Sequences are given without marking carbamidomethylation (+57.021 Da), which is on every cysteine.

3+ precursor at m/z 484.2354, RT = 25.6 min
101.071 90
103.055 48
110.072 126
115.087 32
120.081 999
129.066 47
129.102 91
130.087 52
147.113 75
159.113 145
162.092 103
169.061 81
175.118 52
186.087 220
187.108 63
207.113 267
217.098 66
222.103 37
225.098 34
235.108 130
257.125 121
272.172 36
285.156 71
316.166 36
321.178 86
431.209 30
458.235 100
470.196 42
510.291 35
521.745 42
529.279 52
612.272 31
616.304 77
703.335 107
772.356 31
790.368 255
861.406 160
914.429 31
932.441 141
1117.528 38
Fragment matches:
mz,ion
147.113,y1 +K
321.178,y3 +SS
458.235,y4 +H
616.304,y6 +SA
703.335,y7 +S
790.368,y8 +S
861.406,y9 +A
431.209,y9++
932.441,y10 +A
1117.528,y12 +GQ
235.108,b2 +FS
129.102,y1-H2O
130.087,y1-NH3
772.356,y8-H2O
914.429,y10-H2O
521.745,y11-H2O++
217.098,b2-H2O
316.166,b3-H2O
207.113,a2
159.113,SV-CO internal
186.087,GQ internal
187.108,SV internal
225.098,HS internal
257.125,GQA internal
285.156,VGQ internal
101.071,imm(Q)
110.072,imm(H)
120.081,imm(F)
Possible peptides:
1) FSVGQAASSSAHSSK | 99%
Mods: none
Calculated monoisotopic mass: 1449.6848 Da
Mass error: -0.3 ppm
Bond coverage: 10 of 14
From protein: Phosphorylase b kinase regulatory subunit alpha, liver isoform (PHKA2, P46019)
Taxon: Homo sapiens
Measured neutral mass: 1449.684 Da
Stretches of unproven order: F1-S2, G4-Q5, S10-A11

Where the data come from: Material from Homo sapiens was analysed. Conditions of this sample: material: liver tissue; method: LC-MS/MS, Q Exactive HF. Fragmented using HCD.